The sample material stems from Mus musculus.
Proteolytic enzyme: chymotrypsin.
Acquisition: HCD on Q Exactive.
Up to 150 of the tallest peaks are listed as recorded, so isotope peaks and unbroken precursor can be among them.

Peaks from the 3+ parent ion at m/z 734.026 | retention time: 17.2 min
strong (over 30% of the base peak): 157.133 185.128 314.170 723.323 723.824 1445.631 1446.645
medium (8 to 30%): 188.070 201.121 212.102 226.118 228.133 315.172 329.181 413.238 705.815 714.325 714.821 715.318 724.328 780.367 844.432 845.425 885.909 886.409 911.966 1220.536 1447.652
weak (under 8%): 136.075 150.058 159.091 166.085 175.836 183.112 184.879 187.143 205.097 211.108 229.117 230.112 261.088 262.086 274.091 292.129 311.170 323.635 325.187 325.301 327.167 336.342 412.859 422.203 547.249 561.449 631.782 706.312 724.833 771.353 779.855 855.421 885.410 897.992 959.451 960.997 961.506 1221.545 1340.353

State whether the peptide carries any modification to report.
Yes, list carbamidomethylation on C11.

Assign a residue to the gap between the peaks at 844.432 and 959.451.
Observed difference: 115.019. Matching residue: aspartate (D). Residue mass: 115.027.

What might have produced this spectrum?
1. ALEVQTLPQTC(+57.02)DGPKAHTSF (prob. 0.99)

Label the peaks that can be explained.
a2	157.133
y1	166.085
b2	185.128
EV-CO internal	201.121
EV-H2O internal	211.108
QT-H2O internal	212.102
PQ internal	226.118
VQ internal	228.133
EV internal	229.117
QT internal	230.112
TC(+57.02) internal	262.086
VQT-H2O internal	311.170
b3	314.170
b3+i	315.172
PQT internal	327.167
VQT internal	329.181
b4	413.238
y13-H2O^2	714.325
y13-H2O^2+i	714.821
y13-H2O^2+2i	715.318
y13^2	723.323
y13^2+i	723.824
y13^2+2i	724.328
y13^2+3i	724.833
y14-NH3^2	771.353
y14^2	779.855
y8	844.432
b16^2	855.421
y16-H2O^2	885.410
y16-NH3^2	885.909
y16-NH3^2+i	886.409
y9	959.451
y11	1220.536
y11+i	1221.545
y13	1445.631
y13+i	1446.645
y13+2i	1447.652

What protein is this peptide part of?
Alpha-2-macroglobulin (A2M, Q7SIH1, Bos taurus), residues 1379 to 1398.

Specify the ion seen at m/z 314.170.
What appears at m/z 314.170 is b3, namely the first 3 residues (ALE), charge 1+.